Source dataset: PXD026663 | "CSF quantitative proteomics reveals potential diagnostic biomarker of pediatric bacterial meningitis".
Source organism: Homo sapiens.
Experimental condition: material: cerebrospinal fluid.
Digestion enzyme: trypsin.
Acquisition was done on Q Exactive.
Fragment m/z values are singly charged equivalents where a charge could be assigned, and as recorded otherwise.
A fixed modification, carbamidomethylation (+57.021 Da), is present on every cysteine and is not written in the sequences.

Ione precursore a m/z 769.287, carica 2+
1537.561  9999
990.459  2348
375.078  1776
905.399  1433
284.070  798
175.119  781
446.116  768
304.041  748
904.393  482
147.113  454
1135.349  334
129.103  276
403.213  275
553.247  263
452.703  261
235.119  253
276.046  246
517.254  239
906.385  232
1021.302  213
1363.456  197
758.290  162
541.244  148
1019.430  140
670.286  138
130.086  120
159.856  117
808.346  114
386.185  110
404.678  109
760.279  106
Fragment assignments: none made
Ranking: unknown
Measured neutral mass: 1536.559 Da